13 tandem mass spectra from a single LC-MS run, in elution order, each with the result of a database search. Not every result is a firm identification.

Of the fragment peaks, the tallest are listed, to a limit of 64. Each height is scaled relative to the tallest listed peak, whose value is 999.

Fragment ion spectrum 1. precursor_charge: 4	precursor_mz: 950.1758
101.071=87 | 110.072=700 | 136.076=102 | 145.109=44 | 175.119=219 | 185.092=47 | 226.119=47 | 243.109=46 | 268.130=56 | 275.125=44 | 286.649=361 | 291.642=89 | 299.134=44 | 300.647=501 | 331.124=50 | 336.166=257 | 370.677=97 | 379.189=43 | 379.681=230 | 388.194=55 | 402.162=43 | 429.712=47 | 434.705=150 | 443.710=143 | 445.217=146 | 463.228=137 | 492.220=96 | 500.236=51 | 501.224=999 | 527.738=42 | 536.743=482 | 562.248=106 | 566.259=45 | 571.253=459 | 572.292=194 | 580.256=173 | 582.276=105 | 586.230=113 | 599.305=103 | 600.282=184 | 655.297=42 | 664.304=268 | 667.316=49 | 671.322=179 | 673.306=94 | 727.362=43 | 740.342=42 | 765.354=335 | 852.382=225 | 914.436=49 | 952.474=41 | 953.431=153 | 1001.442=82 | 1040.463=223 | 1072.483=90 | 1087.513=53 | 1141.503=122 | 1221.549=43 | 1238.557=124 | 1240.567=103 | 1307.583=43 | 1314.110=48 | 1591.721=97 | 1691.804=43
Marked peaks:
175.119: y1
765.354: y6
852.382: y7
953.431: y8
1040.463: y9
1141.503: y10
571.253: y10^2
1238.557: y11
463.228: b4
600.282: b5
300.647: b5^2
671.322: b6
336.166: b6^2
379.681: b7^2
443.710: b8^2
1001.442: b9
501.224: b9^2
1072.483: b10
536.743: b10^2
580.256: b11^2
673.306: b13^2
562.248: y10-H2O^2
1221.549: y11-NH3
1307.583: y12-H3PO4
1591.721: y15-H3PO4
914.436: y17-H3PO4^2
445.217: b4-H2O
582.276: b5-H2O
291.642: b5-H2O^2
740.342: b7-H2O
370.677: b7-H2O^2
434.705: b8-H2O^2
492.220: b9-H2O^2
527.738: b10-H2O^2
1240.567: b12-H2O
664.304: b13-H2O^2
572.292: a5
185.092: int. SP
226.119: int. PQ
275.125: int. HH
299.134: int. SPN
331.124: int. SQD
402.162: int. ASQD
500.236: int. PQHH
599.305: int. PQHHV
101.071: immonium Q
110.072: immonium H
136.076: immonium Y
145.109: whole tag
First choice: (itraq4)-SGSSHASQDASVSYPQHHVGNLS(ph)PTSTSPNSYER picked at isotope +2 (prob. 98%)

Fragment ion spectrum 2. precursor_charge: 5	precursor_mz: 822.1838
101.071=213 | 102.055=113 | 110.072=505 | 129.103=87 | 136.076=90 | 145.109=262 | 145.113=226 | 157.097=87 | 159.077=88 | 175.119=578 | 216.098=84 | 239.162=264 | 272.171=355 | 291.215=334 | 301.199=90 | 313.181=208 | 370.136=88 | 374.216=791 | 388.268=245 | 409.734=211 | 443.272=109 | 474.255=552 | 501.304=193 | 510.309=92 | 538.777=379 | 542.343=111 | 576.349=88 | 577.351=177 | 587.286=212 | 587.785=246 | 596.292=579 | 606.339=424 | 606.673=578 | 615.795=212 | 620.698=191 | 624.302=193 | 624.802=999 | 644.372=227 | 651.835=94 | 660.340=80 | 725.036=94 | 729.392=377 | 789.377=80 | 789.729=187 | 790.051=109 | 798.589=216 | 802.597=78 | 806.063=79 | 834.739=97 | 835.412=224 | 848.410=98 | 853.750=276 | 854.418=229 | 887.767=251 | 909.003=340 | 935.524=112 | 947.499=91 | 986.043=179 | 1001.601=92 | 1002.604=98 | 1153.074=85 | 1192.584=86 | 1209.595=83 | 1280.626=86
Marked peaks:
175.119: y1
644.372: y5
729.392: y11^2
909.003: y13^2
606.339: y13^3
1153.074: y17^2
374.216: b4^2
409.734: b5^2
947.499: b6
474.255: b6^2
538.777: b7^2
596.292: b8^2
624.802: b9^2
587.286: b8-H2O^2
615.795: b9-H2O^2
129.103: int. GV-CO
157.097: int. GV
159.077: int. TG
101.071: immonium Q
102.055: immonium E
145.109: whole tag
587.785: b8-H2O^2+i
606.673: y13^3+i
First choice: (itraq4)-QK(itraq4)SDAEEDGVTGS(ph)QDEEDSK(itraq4)PK(itraq4)AEEDEILNR picked at isotope +2 (prob. 45%); alternatively (itraq4)-QK(itraq4)SDAEEDGVT(ph)GSQDEEDSK(itraq4)PK(itraq4)AEEDEILNR picked at isotope +2 (prob. 30%); alternatively (itraq4)-QK(itraq4)SDAEEDGVT(ph)GSQ(deam)DEEDSK(itraq4)PK(itraq4)AEEDEILNR picked at isotope +1 (prob. 15%)

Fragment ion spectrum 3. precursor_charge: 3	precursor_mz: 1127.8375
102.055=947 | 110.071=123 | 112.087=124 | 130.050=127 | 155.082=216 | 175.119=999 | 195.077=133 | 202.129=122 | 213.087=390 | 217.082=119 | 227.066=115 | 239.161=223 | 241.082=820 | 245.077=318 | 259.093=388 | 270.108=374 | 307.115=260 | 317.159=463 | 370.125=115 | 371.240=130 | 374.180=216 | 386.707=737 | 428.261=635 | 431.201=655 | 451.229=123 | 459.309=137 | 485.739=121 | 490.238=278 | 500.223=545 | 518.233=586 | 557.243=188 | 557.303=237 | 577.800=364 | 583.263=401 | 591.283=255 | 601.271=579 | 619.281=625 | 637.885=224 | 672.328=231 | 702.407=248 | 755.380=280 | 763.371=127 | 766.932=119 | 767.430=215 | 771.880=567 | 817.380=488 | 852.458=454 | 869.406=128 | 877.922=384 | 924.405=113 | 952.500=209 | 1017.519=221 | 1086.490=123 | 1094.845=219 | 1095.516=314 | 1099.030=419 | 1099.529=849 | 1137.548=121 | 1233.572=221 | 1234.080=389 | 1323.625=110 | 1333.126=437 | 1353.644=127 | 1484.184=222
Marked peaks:
175.119: y1
386.707: y6^2
451.229: y7^2
202.129: b1
317.159: b2
374.180: b3
431.201: b4
518.233: b5
619.281: b6
817.380: b8
1086.490: b11
755.380: y6-NH3
485.739: y8-H3PO4^2
577.800: y10-H3PO4^2
771.880: y14-H3PO4^2
877.922: y16-H3PO4^2
1099.030: y20-H3PO4^2
1233.572: y23-H3PO4^2
500.223: b5-H2O
601.271: b6-H2O
490.238: a5
591.283: a6
1094.845: precursor-H3PO4^3
155.082: int. PG
213.087: int. PD
217.082: int. DT
270.108: int. PGD
102.055: immonium E
112.087: immonium R-NH3
1099.529: y20-H3PO4^2+i
1234.080: y23-H3PO4^2+i
First choice: (itraq4)-GDGGSTPTPGDSLQNPDTASEALS(ph)EPESQRR picked at isotope +1 (prob. 45%); alternatively (itraq4)-GDGGSTPTPGDSLQN(deam)PDTASEALS(ph)EPESQRR (prob. 35%); alternatively (itraq4)-GDGGSTPTPGDSLQ(deam)NPDTASEALS(ph)EPESQRR (prob. 10%); alternatively (itraq4)-GDGGSTPTPGDSLQNPDTAS(ph)EALSEPESQRR picked at isotope +1 (prob. 5%)

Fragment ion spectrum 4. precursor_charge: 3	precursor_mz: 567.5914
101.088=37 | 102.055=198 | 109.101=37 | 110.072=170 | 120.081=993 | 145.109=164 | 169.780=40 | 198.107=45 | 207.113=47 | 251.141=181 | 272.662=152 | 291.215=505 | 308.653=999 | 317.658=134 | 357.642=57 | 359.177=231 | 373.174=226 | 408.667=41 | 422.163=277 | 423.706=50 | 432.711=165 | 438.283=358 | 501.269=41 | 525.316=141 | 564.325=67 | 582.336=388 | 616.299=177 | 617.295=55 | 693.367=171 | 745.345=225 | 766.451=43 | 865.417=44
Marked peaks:
291.215: y1
438.283: y2
525.316: y3
582.336: y4
357.642: b4^2
422.163: b5^2
564.325: y4-H2O
693.367: y5-H2O
501.269: b3-H3PO4
251.141: b3-H3PO4^2
616.299: b4-H3PO4
308.653: b4-H3PO4^2
745.345: b5-H3PO4
373.174: b5-H3PO4^2
102.055: immonium E
120.081: immonium F
145.109: whole tag
First choice: (itraq4)-RMS(ph)DEFEGSFK(itraq4) (prob. 90%)

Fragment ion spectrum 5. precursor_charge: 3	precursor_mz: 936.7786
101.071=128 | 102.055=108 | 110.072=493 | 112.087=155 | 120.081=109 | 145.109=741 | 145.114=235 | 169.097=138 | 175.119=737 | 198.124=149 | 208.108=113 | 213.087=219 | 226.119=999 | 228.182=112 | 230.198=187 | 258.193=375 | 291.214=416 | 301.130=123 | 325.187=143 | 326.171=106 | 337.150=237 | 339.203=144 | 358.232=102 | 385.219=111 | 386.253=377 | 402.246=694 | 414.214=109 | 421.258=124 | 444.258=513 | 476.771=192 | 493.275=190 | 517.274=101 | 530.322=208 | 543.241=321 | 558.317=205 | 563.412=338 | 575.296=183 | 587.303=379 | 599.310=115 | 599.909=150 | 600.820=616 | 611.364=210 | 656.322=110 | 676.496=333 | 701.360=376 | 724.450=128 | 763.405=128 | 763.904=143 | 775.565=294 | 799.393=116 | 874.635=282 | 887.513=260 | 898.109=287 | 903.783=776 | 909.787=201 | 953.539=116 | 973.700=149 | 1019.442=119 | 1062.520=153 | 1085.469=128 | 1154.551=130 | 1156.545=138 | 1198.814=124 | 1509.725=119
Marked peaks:
175.119: y1
402.246: y3
517.274: y4
701.360: y6
600.820: y10^2
763.405: y13^2
358.232: b2
587.303: b4
385.219: y3-NH3
656.322: b5-H3PO4
1085.469: b9-H3PO4
543.241: b9-H3PO4^2
1154.551: b20-H3PO4^2
903.783: precursor-H3PO4^3
326.171: int. PLD
102.055: immonium E
112.087: immonium R-NH3
145.109: whole tag
763.904: y13^2+i
First choice: (itraq4)-GRNDS(ph)GEENVPLDLTREPSDNLR picked at isotope +1 (prob. 90%)

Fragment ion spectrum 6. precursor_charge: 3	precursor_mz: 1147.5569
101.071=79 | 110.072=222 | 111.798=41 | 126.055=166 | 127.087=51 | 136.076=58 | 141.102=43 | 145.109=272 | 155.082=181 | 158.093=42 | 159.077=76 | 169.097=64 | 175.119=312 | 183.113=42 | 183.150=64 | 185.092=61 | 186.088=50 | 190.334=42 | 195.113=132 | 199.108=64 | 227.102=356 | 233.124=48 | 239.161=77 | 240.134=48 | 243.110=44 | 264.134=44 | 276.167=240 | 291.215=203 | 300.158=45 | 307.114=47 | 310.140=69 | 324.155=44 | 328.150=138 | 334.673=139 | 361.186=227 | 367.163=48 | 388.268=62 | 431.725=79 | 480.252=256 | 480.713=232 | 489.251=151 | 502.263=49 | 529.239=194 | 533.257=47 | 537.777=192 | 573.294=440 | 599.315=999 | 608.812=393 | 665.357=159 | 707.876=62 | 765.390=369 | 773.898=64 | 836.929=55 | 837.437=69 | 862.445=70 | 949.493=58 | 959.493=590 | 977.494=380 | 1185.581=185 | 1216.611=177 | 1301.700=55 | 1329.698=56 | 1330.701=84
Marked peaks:
175.119: y1
276.167: y2
502.263: y4
599.315: y5
300.158: y5^2
480.713: y8^2
529.239: y9^2
977.494: b8
489.251: b8^2
537.777: b9^2
573.294: b10^2
1216.611: b11
608.812: b11^2
1329.698: b12
665.357: b12^2
836.929: b16^2
158.093: y1-NH3
334.673: y6-H3PO4^2
765.390: y7-H3PO4
862.445: y8-H3PO4
431.725: y8-H3PO4^2
1185.581: y11-H3PO4
959.493: b8-H2O
949.493: a8
127.087: int. GP-CO
141.102: int. PA-CO
155.082: int. GP
159.077: int. TG
169.097: int. PA
186.088: int. GQ
195.113: int. PP
199.108: int. TP
227.102: int. EP
240.134: int. PAA
243.110: int. GQG
310.140: int. PET-H2O
324.155: int. PEP
328.150: int. PET
101.071: immonium Q
145.109: whole tag
837.437: b16^2+i
1330.701: b12+i
First choice: (itraq4)-AFRGQGSEPAAITGGQVGPETPEPPPS(ph)PPETR picked at isotope +2 (prob. 90%)

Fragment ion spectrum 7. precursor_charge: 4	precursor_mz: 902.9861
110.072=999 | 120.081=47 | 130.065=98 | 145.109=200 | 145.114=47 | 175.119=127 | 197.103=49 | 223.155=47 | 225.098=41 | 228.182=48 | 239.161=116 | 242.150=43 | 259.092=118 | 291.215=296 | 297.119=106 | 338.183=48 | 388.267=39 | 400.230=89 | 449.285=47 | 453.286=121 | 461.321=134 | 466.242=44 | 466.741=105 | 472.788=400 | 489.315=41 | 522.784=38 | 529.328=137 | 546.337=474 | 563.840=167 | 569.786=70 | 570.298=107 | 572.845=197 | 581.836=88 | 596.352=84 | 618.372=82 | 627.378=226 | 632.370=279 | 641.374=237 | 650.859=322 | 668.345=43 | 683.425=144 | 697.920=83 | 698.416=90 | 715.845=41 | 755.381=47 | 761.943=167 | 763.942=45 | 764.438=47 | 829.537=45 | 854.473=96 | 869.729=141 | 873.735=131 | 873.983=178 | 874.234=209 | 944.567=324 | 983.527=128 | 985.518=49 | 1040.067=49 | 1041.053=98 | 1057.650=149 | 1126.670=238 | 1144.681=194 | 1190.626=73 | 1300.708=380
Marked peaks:
291.215: y1
449.285: y3
546.337: y4
453.286: y6^2
581.836: y8^2
829.537: b5
944.567: b6
472.788: b6^2
1057.650: b7
529.328: b7^2
1144.681: b8
572.845: b8^2
641.374: b9^2
697.920: b10^2
761.943: b11^2
983.527: b15^2
1040.067: b16^2
1126.670: b8-H2O
563.840: b8-H2O^2
632.370: b9-H2O^2
197.103: int. SH-CO
225.098: int. SH
242.150: int. LQ
259.092: int. EE
338.183: int. ISH
466.242: int. SHLQ
110.072: immonium H
145.109: whole tag
698.416: b10^2+i
First choice: (itraq4)-LK(itraq4)EGLDISHLQGQEELLSS(ph)QEK(itraq4)SPGTK(itraq4) picked at isotope +1 (prob. 40%); alternatively (itraq4)-LK(itraq4)EGLDISHLQGQEELLSSQEK(itraq4)S(ph)PGTK(itraq4) picked at isotope +1 (prob. 30%); alternatively (itraq4)-LK(itraq4)EGLDISHLQGQEELLS(ph)SQEK(itraq4)SPGTK(itraq4) picked at isotope +1 (prob. 25%)
Same sequence; the site is what is uncertain.

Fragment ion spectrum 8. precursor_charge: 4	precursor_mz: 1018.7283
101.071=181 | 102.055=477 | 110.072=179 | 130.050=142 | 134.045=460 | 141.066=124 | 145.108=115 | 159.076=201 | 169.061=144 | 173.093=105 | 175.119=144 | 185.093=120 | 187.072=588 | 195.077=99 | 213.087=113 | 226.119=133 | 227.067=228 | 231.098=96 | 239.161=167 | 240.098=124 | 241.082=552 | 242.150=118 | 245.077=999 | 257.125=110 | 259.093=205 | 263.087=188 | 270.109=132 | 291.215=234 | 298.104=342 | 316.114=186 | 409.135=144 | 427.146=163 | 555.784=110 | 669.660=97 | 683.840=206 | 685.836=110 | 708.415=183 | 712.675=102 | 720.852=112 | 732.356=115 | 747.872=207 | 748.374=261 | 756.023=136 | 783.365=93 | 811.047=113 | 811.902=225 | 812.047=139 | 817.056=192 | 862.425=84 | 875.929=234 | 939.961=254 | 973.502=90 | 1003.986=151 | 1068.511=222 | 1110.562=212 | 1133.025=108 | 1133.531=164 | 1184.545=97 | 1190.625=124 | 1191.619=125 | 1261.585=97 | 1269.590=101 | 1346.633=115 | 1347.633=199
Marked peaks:
134.045: y1
263.087: y2
732.356: b5
973.502: b7
1110.562: b8
555.784: b8^2
683.840: b10^2
747.872: b11^2
811.902: b12^2
875.929: b13^2
939.961: b14^2
1003.986: b15^2
669.660: b15^3
1068.511: b16^2
712.675: b16^3
1133.025: b17^2
1269.590: b20^2
245.077: y2-H2O
1346.633: b22-H2O^2
298.104: int. GEE-H2O
316.114: int. GEE
101.071: immonium Q
102.055: immonium E
110.072: immonium H
145.108: whole tag
748.374: b11^2+i
1133.531: b17^2+i
First choice: (itraq4)-RAAC(cam)EQLHQQQQQQQEETTAATLLLQGEEEGEED picked at isotope +2 (prob. 85%)

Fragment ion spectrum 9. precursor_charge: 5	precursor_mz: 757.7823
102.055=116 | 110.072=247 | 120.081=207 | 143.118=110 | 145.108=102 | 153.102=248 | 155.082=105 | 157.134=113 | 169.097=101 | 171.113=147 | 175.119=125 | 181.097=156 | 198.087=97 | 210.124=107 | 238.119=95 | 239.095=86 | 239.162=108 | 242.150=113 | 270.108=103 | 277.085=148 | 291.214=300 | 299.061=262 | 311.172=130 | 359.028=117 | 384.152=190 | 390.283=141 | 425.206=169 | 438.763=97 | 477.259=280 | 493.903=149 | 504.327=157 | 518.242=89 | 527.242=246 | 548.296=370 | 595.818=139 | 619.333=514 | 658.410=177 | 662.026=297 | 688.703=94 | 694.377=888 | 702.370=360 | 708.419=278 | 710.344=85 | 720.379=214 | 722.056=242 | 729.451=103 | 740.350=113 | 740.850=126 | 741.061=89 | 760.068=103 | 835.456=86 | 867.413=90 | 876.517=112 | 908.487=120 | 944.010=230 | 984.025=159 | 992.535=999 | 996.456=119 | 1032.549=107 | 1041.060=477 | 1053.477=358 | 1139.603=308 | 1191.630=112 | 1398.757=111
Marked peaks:
175.119: y1
658.410: y4
729.451: y5
876.517: y6
438.763: y6^2
1398.757: y12
908.487: y15^2
944.010: y16^2
992.535: y17^2
662.026: y17^3
1041.060: y18^2
694.377: y18^3
477.259: b3
548.296: b4
619.333: b5
720.379: b6
867.413: b7
996.456: b8
1053.477: b9
984.025: y17-NH3^2
1032.549: y18-NH3^2
1139.603: y21-H3PO4^2
702.370: b6-H2O
143.118: int. GI-CO
155.082: int. PG
169.097: int. PA
171.113: int. GI
242.150: int. IGA
277.085: int. M(ox)E
102.055: immonium E
120.081: immonium F
145.108: whole tag
First choice: (itraq4)-FGQAATM(ox)EGIGAIGGT(ph)PPAFNRPAPGAEFAPNK(itraq4)R picked at isotope +2 (prob. 99%)

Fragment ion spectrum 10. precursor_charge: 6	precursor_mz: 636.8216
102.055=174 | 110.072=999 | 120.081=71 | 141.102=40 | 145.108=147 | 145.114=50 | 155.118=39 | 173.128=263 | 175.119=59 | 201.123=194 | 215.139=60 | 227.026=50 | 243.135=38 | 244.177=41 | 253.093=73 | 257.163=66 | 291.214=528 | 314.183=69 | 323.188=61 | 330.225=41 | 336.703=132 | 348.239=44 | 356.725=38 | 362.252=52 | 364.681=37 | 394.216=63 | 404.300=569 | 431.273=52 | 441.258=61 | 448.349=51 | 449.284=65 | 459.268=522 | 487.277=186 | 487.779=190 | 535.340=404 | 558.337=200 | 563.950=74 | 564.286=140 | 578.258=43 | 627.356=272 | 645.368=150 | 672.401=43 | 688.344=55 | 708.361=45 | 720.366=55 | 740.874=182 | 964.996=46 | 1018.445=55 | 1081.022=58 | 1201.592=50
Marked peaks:
291.214: y1
404.300: y2
535.340: y3
672.401: y4
336.703: y4^2
394.216: y5^2
563.950: y12^3
244.177: b1
459.268: b3
558.337: b4
645.368: b5
441.258: b3-H2O
627.356: b5-H2O
431.273: a3
173.128: int. SL-CO
201.123: int. SL
215.139: int. LE-CO
243.135: int. LE
253.093: int. DH
102.055: immonium E
110.072: immonium H
145.108: whole tag
564.286: y12^3+i
First choice: (itraq4)-VSQVSLESLEK(itraq4)ENVQS(ph)PRYLEEDDHMIK(itraq4) picked at isotope +1 (prob. 40%); alternatively (itraq4)-VSQVSLES(ph)LEK(itraq4)ENVQSPRYLEEDDHMIK(itraq4) picked at isotope +1 (prob. 35%); alternatively (itraq4)-VSQVSLES(ph)LEK(itraq4)EN(deam)VQSPRYLEEDDHMIK(itraq4) (prob. 5%); alternatively (itraq4)-VSQVSLESLEK(itraq4)ENVQSPRY(ph)LEEDDHMIK(itraq4) picked at isotope +1 (prob. 5%)

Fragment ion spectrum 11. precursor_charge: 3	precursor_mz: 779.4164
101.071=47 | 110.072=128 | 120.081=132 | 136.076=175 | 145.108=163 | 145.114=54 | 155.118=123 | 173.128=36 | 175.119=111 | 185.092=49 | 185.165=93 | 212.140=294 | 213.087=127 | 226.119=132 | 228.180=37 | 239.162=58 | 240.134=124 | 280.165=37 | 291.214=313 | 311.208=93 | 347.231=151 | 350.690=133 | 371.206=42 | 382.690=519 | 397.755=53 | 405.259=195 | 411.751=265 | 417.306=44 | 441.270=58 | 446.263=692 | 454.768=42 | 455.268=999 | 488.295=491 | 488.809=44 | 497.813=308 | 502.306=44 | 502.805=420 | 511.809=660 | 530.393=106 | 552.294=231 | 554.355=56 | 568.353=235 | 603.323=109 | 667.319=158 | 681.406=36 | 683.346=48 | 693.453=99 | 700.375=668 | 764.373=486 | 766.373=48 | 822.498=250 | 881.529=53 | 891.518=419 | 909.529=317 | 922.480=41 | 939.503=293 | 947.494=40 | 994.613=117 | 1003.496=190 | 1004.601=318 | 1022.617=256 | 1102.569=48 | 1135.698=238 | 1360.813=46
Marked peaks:
291.214: y1
405.259: y2
552.294: y3
667.319: y4
764.373: y5
382.690: y5^2
417.306: b1
530.393: b2
693.453: b3
347.231: b3^2
822.498: b4
411.751: b4^2
909.529: b5
455.268: b5^2
1022.617: b6
511.809: b6^2
1135.698: b7
568.353: b7^2
488.295: y3-CH4SO
603.323: y4-CH4SO
700.375: y5-CH4SO
350.690: y5-CH4SO^2
1003.496: y8-H3PO4
1102.569: y9-H3PO4
891.518: b5-H2O
446.263: b5-H2O^2
1004.601: b6-H2O
502.805: b6-H2O^2
1360.813: b10-H3PO4
881.529: a5
994.613: a6
185.092: int. PD-CO
213.087: int. PD
136.076: immonium Y
145.108: whole tag
First choice: (itraq4)-K(itraq4)LYESLLVGS(ph)LPDM(ox)NK(itraq4) picked at isotope +1 (prob. 99%)

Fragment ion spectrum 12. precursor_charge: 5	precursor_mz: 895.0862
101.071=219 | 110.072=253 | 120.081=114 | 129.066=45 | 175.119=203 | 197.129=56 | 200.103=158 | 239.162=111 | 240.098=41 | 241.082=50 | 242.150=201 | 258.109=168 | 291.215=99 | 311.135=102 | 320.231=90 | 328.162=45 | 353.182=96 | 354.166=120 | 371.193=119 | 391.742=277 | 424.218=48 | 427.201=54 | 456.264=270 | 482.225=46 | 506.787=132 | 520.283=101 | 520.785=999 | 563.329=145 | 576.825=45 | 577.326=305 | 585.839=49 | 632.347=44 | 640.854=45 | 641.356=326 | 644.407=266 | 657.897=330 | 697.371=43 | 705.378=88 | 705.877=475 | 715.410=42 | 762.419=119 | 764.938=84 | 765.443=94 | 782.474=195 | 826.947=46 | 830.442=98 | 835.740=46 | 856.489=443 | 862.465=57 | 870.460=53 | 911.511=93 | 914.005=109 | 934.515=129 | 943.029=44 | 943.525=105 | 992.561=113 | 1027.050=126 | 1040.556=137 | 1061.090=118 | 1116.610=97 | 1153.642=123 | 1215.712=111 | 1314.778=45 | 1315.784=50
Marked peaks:
175.119: y1
644.407: y6
856.489: y8
1215.712: y10
1314.778: y11
657.897: y11^2
715.410: y12^2
764.938: y13^2
943.029: y16^2
992.561: y17^2
1061.090: y18^2
782.474: b4
391.742: b4^2
911.511: b5
456.264: b5^2
1040.556: b6
520.785: b6^2
1153.642: b7
577.326: b7^2
641.356: b8^2
705.877: b9^2
762.419: b10^2
862.465: b19^3
934.515: y16-NH3^2
1116.610: y19-NH3^2
765.443: b4-NH3
632.347: b8-H2O^2
697.371: b9-NH3^2
200.103: int. QA
240.098: int. QE-H2O
242.150: int. IQ
258.109: int. QE
328.162: int. QAQ
353.182: int. EIQ-H2O
371.193: int. EIQ
101.071: immonium Q
110.072: immonium H
943.525: y16^2+i
1315.784: y11+i
First choice: (itraq4)-K(itraq4)LHDEEIQELQAQIQEQHVQIDVDVSK(itraq4)PDLTAALR picked at isotope +2 (prob. 50%); alternatively (itraq4)-K(itraq4)LHDEEIQELQ(deam)AQIQEQHVQIDVDVSK(itraq4)PDLTAALR picked at isotope +1 (prob. 40%)
Either deamidation, or the instrument picked a heavier isotope.

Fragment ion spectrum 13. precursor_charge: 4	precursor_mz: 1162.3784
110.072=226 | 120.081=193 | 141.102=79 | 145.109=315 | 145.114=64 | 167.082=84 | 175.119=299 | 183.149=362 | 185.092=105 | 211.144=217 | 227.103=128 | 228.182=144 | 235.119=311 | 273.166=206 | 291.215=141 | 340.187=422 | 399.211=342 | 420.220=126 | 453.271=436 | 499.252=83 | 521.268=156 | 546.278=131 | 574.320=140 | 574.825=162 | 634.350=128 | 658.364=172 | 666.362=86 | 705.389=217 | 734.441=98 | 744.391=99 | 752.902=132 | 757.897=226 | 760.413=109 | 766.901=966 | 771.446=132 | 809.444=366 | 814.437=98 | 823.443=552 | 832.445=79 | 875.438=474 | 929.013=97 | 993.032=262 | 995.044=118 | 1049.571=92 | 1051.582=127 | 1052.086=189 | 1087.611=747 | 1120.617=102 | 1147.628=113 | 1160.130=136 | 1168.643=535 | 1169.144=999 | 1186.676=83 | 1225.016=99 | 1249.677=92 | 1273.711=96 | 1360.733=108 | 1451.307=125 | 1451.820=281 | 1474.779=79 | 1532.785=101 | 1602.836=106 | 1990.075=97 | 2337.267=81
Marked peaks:
175.119: y1
420.220: y4
521.268: y5
634.350: y6
705.389: y7
1087.611: y11
1186.676: y12
1273.711: y13
1360.733: y14
1474.779: y15
1602.836: y16
995.044: y18^2
1051.582: y19^2
1168.643: y21^2
1451.307: y26^2
273.166: b1
929.013: y17-H2O^2
1160.130: y21-NH3^2
399.211: b3-H3PO4
546.278: b4-H3PO4
760.413: b6-H3PO4
875.438: b7-H3PO4
1147.628: b8-H3PO4
574.320: b8-H3PO4^2
666.362: b10-H3PO4^2
1532.785: b12-H3PO4
766.901: b12-H3PO4^2
823.443: b13-H3PO4^2
993.032: b16-H3PO4^2
1049.571: b17-H3PO4^2
167.082: int. PS-H2O
183.149: int. IP-CO
185.092: int. PS
211.144: int. IP
235.119: int. PH
340.187: int. PIE
453.271: int. IPIE
499.252: int. PSSNI
734.441: int. PHINK(itraq4)
110.072: immonium H
120.081: immonium F
145.109: whole tag
574.825: b8-H3PO4^2+i
1052.086: y19^2+i
1169.144: y21^2+i
1451.820: y26^2+i
First choice: (itraq4)-QGS(ph)FTIDK(itraq4)PSSNIPIELIPHINK(itraq4)QNSSVPTALALTSASR picked at isotope +2 (prob. 90%)

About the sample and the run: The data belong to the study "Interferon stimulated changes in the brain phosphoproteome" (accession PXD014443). Origin (species): Mus musculus. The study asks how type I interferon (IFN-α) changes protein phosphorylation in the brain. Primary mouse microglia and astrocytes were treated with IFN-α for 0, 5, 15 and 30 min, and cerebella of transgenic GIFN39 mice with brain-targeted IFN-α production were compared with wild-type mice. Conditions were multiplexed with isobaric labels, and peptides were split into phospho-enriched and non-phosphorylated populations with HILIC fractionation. Recorded for this sample: material: primary astrocytes; extract: singly phosphorylated peptides; fraction: 2. The protease here was trypsin. MS instrument: Q Exactive.